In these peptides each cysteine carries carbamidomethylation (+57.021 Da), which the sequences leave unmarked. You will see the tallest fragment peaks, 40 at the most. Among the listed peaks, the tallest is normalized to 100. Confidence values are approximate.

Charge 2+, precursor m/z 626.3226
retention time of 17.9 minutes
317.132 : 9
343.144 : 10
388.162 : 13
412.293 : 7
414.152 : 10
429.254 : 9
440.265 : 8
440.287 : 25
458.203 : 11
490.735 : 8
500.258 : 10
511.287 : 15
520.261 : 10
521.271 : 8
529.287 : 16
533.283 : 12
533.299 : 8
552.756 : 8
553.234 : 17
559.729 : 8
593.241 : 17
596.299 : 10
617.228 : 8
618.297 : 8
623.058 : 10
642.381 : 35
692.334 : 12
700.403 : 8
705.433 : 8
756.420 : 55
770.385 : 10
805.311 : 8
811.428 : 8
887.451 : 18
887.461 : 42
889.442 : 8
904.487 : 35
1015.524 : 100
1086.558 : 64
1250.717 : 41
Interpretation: KAVETLGGMQAF
Probability: 99%
Chemical formula: C55H90N14O17S; Precursor mass error: -1.8 ppm; Observed mass: 1250.631 Da; Peptide ends: one end was not made by the enzyme; Order taken from the database: K1-L6
Fragment matches:
b10 1015.52
b11 1086.56
b8 756.42
b9 887.46
b6 642.38
y5 553.23
y6-NH3 593.24
b5-H2O 511.29
int(GMQA) 388.16

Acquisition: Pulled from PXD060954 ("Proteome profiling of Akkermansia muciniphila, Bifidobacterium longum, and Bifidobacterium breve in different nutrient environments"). The sample was taken from Akkermansia muciniphila ATCC BAA-835. Digestion of the proteins employed trypsin. Spectra from timsTOF Pro.